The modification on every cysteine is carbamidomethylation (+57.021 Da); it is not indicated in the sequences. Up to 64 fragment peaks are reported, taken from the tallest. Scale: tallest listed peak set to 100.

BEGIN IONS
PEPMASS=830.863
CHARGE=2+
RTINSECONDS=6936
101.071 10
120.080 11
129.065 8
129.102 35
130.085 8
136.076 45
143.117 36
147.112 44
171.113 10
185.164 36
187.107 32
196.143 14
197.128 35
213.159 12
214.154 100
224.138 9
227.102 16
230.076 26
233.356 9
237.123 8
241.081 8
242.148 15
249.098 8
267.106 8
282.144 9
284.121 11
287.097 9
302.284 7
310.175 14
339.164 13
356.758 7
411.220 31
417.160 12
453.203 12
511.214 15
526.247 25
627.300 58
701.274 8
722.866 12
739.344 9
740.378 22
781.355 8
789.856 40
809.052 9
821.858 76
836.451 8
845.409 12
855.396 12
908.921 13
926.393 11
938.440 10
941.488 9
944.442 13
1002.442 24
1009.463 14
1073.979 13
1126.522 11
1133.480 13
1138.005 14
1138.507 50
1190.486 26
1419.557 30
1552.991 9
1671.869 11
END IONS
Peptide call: QIGGDGMM[Oxidation]DITDTYK (98%)
Modified residues: oxidation on M8
Formula: C68H109N17O27S2
Calculated monoisotopic mass: 1659.7120 Da
Bond coverage: 11 of 14
Source protein: Coagulation factor XIII A chain (F13A1, P00488)
Organism: Homo sapiens
Identified fragments:
147.11 → y1
310.18 → y2
411.22 → y3
526.25 → y4
627.30 → y5
740.38 → y6
855.40 → y7
1002.44 → y8
1133.48 → y9
1190.49 → y10
1419.56 → y13
242.15 → b2
129.10 → y1-18
130.09 → y1-17
938.44 → y8-64
701.27 → y13-18^2
224.14 → b2-18
282.14 → b3-17
339.16 → b4-17
453.20 → b5-18
511.21 → b6-17
101.07 → a1
214.15 → a2
821.86 → precursor-18^2
143.12 → internal IG-28
171.11 → internal IG
230.08 → internal GGD
287.10 → internal GGDG
136.08 → Imm-Y

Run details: Species sampled: Homo sapiens. Sample conditions: material: colorectal tissue, microdissected cells (FFPE); clinical group: normal mucosa. Enzymatic digestion was performed using trypsin. How were the ions fragmented? By HCD.